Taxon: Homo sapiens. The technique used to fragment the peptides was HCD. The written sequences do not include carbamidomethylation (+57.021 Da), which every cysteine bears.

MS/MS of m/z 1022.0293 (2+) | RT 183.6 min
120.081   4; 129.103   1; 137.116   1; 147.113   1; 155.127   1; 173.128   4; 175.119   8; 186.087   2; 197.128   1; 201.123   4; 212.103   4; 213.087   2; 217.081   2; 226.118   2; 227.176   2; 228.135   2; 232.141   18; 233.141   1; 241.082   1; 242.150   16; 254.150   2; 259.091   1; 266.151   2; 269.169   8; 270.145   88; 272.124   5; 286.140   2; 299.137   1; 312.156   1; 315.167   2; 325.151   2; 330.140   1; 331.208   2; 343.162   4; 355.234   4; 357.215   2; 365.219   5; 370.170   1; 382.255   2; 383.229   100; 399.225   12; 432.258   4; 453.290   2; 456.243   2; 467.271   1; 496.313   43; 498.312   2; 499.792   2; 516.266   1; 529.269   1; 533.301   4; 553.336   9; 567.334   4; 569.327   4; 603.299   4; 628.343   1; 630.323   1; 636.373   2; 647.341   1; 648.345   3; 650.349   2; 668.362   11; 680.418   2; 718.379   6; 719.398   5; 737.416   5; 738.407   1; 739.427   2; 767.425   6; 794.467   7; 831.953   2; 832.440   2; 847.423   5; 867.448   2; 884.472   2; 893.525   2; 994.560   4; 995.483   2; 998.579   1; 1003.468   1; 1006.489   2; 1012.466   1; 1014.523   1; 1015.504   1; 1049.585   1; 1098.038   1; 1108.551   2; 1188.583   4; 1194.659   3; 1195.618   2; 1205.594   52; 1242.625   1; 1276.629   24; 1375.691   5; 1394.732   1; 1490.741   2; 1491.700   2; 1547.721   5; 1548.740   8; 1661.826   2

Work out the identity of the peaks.
immonium F (120.081); internal TV-CO (173.128); y1 (175.119); internal AN (186.087); internal TV (201.123); internal PN (212.103); internal LL (227.176); y2 (232.141); a3 (242.150); b3 (270.145); internal GDV (272.124); internal LGD (286.140); y3 (331.208); internal GDVA (343.162); a4 (355.234); b4-H2O (365.219); b4 (383.229); internal LLGD (399.225); y4 (432.258); b5 (496.313); y5 (533.301); b6 (553.336); y11++ (603.299); y6-NH3 (630.323); y6 (647.341); b7-H2O (650.349); b7 (668.362); y7 (718.379); b8 (767.425); y8 (847.423); y10 (1108.551); y11-NH3 (1188.583); y11 (1205.594); y12 (1276.629); y13 (1375.691); y14 (1490.741); y15 (1547.721)

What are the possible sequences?
* [Acetyl]-GGLLLGDVAPNFEANTTVGR (99%)